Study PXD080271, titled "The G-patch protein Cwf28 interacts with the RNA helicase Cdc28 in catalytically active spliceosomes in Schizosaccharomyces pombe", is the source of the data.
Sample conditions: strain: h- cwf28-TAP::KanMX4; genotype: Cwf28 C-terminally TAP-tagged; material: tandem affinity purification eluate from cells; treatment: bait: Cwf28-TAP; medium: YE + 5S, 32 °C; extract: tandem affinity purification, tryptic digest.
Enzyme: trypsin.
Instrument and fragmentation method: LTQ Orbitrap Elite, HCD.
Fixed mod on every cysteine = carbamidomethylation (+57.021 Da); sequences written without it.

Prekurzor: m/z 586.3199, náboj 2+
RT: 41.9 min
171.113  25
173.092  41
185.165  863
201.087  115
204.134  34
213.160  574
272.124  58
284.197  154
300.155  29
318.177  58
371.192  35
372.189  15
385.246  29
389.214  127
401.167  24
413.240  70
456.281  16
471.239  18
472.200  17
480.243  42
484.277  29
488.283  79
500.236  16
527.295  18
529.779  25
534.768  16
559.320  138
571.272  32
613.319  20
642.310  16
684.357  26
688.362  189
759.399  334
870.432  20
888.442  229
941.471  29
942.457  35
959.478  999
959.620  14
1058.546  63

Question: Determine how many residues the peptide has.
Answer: Number of residues: 12.

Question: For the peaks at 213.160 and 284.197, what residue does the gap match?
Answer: It works out to 71.037, which fits alanine (A) (residue mass 71.037).

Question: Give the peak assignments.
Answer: 204.134 -> y2; 318.177 -> y3; 389.214 -> y4; 488.283 -> y5; 559.320 -> y6; 688.362 -> y7; 759.399 -> y8; 888.442 -> y9; 959.478 -> y10; 480.243 -> y10++; 1058.546 -> y11; 529.779 -> y11++; 213.160 -> b2; 284.197 -> b3; 413.240 -> b4; 484.277 -> b5; 613.319 -> b6; 684.357 -> b7; 372.189 -> y4-NH3; 870.432 -> y9-H2O; 941.471 -> y10-H2O; 942.457 -> y10-NH3; 471.239 -> y10-H2O++; 185.165 -> a2; 385.246 -> a4; 456.281 -> a5; 171.113 -> int VA; 173.092 -> int AE-CO; 201.087 -> int AE; 272.124 -> int AEA; 300.155 -> int VAE; 371.192 -> int VAEA; 401.167 -> int AEAE

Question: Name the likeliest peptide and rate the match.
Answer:
- LVAEAEAVANGK (prob. 99%)

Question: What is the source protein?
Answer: Large ribosomal subunit protein eL8 (rpl8, O13672), residues 109 to 120.

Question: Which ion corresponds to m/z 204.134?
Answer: The ion at m/z 204.134 is y2, corresponding to the last 2 residues (GK), charge 1+.